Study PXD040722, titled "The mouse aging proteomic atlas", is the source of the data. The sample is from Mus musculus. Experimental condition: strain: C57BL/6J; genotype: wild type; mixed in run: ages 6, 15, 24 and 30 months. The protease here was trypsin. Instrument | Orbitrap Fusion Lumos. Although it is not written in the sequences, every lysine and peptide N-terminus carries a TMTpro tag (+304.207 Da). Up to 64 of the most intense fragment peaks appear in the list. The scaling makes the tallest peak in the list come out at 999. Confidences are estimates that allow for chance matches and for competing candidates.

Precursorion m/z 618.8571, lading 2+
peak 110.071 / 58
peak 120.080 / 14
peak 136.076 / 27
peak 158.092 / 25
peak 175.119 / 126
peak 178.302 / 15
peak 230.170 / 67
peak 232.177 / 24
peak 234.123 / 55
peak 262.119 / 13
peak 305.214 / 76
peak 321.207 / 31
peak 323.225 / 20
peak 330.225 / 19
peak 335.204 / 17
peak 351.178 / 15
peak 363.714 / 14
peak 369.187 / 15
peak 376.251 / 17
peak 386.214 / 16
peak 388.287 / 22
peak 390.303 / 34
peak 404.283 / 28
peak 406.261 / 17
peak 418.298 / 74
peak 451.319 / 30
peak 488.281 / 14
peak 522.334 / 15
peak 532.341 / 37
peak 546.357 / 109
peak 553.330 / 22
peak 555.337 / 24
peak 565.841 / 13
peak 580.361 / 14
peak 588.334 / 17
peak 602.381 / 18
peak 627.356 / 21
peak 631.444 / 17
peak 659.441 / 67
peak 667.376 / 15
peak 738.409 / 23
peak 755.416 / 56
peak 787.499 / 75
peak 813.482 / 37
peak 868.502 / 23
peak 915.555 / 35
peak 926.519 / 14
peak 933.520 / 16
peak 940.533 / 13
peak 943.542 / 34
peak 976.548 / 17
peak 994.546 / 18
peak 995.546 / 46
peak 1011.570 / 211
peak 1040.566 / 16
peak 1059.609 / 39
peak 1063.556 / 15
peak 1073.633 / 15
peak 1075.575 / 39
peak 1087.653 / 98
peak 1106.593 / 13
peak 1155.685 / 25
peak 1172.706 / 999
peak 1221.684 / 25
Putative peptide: LQLQQM[Oxidation]R
Assignment confidence: 0.98
PTMs: oxidation on M6
Molecular formula: C46[13C]7H94N14[15N]2O15S
Mass error: +1.3 ppm
Matched intensity: 23%
Backbone bonds with an ion: 6 of 6
Residues whose order the peaks leave open: none
Interpreted peaks:
158.092  y1-NH3
175.119  y1
305.214  intact tag
386.214  y3-CH4SO
390.303  a1
418.298  b1
546.357  b2
627.356  y5-CH4SO
631.444  a3
659.441  b3
755.416  y6-CH4SO
787.499  b4
915.555  b5